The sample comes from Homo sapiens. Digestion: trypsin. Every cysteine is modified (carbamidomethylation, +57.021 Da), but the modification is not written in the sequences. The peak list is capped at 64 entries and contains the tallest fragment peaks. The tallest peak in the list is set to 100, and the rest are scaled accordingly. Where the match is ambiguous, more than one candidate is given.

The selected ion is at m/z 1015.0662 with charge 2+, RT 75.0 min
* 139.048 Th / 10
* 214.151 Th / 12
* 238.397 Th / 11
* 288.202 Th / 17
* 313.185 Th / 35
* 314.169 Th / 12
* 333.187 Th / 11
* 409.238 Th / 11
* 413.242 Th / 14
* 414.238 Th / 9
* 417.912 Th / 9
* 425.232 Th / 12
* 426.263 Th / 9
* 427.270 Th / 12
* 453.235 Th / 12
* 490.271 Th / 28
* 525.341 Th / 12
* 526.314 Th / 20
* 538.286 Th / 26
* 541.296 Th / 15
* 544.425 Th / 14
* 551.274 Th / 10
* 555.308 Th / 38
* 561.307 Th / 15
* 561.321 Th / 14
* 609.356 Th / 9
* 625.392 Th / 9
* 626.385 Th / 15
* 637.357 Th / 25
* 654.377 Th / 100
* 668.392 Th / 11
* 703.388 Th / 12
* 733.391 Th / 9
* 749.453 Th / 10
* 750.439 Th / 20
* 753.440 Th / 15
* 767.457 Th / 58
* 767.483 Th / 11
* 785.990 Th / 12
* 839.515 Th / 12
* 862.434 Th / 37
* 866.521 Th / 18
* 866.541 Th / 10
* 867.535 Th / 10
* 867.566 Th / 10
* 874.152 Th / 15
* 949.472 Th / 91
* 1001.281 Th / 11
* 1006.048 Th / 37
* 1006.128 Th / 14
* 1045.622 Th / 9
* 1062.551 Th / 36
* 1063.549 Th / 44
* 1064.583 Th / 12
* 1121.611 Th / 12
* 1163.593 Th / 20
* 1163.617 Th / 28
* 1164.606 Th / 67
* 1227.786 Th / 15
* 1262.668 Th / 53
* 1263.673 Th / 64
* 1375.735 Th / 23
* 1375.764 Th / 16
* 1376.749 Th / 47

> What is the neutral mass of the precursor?
(m/z − 1.00728) × 2 = 2028.118 Da.

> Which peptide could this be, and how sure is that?
QLALEVIVTLSETAAAMLR 99%

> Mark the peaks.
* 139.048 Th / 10 [unknown]
* 214.151 Th / 12 [a2+]
* 238.397 Th / 11 [unknown]
* 288.202 Th / 17 [y2+]
* 313.185 Th / 35 [b3+]
* 314.169 Th / 12 [internal ALE]
* 333.187 Th / 11 [unknown]
* 409.238 Th / 11 [b4-NH3+]
* 413.242 Th / 14 [unknown]
* 414.238 Th / 9 [unknown]
* 417.912 Th / 9 [unknown]
* 425.232 Th / 12 [unknown]
* 426.263 Th / 9 [b4+]
* 427.270 Th / 12 [unknown]
* 453.235 Th / 12 [unknown]
* 490.271 Th / 28 [y4+]
* 525.341 Th / 12 [unknown]
* 526.314 Th / 20 [unknown]
* 538.286 Th / 26 [b5-NH3+]
* 541.296 Th / 15 [unknown]
* 544.425 Th / 14 [unknown]
* 551.274 Th / 10 [unknown]
* 555.308 Th / 38 [b5+]
* 561.307 Th / 15 [unknown]
* 561.321 Th / 14 [y5+]
* 609.356 Th / 9 [unknown]
* 625.392 Th / 9 [unknown]
* 626.385 Th / 15 [a6+]
* 637.357 Th / 25 [b6-NH3+]
* 654.377 Th / 100 [b6+]
* 668.392 Th / 11 [unknown]
* 703.388 Th / 12 [unknown]
* 733.391 Th / 9 [y7+]
* 749.453 Th / 10 [b7-H2O+]
* 750.439 Th / 20 [b7-NH3+]
* 753.440 Th / 15 [unknown]
* 767.457 Th / 58 [b7+]
* 767.483 Th / 11 [unknown]
* 785.990 Th / 12 [unknown]
* 839.515 Th / 12 [unknown]
* 862.434 Th / 37 [y8+]
* 866.521 Th / 18 [unknown]
* 866.541 Th / 10 [b8+]
* 867.535 Th / 10 [unknown]
* 867.566 Th / 10 [unknown]
* 874.152 Th / 15 [unknown]
* 949.472 Th / 91 [y9+]
* 1001.281 Th / 11 [unknown]
* 1006.048 Th / 37 [precursor-H2O++]
* 1006.128 Th / 14 [unknown]
* 1045.622 Th / 9 [unknown]
* 1062.551 Th / 36 [y10+]
* 1063.549 Th / 44 [y10+ 13C]
* 1064.583 Th / 12 [unknown]
* 1121.611 Th / 12 [unknown]
* 1163.593 Th / 20 [unknown]
* 1163.617 Th / 28 [y11+]
* 1164.606 Th / 67 [unknown]
* 1227.786 Th / 15 [unknown]
* 1262.668 Th / 53 [y12+]
* 1263.673 Th / 64 [y12+ 13C]
* 1375.735 Th / 23 [unknown]
* 1375.764 Th / 16 [y13+]
* 1376.749 Th / 47 [unknown]

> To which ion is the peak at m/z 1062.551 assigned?
Peak m/z 1062.551 -> y10+: the last 10 residues (LSETAAAMLR), charge 1+.

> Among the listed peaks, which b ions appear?
b3, b4, b5, b6, b7 and b8.

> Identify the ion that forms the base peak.
The ion at m/z 654.377 is b6+, corresponding to the first 6 residues (QLALEV), charge 1+.